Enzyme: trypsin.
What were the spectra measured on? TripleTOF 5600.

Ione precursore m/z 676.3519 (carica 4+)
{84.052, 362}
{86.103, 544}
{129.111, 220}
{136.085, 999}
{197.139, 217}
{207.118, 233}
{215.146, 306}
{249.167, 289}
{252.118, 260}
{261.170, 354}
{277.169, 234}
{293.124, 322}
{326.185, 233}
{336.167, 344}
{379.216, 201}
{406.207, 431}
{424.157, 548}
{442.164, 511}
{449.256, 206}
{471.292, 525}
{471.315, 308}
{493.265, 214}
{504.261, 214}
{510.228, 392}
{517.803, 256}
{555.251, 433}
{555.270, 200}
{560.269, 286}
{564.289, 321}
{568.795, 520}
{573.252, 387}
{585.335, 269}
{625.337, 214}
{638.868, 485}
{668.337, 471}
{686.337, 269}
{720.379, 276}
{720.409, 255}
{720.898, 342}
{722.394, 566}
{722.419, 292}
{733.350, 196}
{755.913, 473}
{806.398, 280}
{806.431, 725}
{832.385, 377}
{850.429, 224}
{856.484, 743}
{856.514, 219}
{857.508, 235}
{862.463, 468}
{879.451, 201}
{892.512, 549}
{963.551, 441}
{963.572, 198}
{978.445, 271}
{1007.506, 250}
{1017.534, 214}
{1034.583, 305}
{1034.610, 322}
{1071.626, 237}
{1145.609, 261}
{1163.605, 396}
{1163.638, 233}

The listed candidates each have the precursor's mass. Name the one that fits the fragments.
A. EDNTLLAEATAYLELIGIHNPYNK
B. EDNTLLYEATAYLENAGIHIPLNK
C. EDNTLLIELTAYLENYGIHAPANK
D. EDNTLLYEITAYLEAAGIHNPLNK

Answer: D (EDNTLLYEITAYLEAAGIHNPLNK). Compare the matched b and y ions: 2 for A, 4 for B, 2 for C and 13 for D.

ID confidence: 99%
Ion assignments: 442.164 -> b4-H2O+, 471.292 -> y4+, 555.251 -> b5-H2O+, 573.252 -> b5+, 585.335 -> y5+, 668.337 -> b6-H2O+, 686.337 -> b6+, 720.379 -> y13++, 722.394 -> y6+, 755.913 -> y14++, 806.431 -> y15++, 832.385 -> b7-NH3+, 892.512 -> y8+, 963.551 -> y9+, 978.445 -> b8+, 1017.534 -> y10-NH3+, 1034.583 -> y10+, 1145.609 -> y11-H2O+, 1163.605 -> y11+, 1163.638 -> y21-H2O++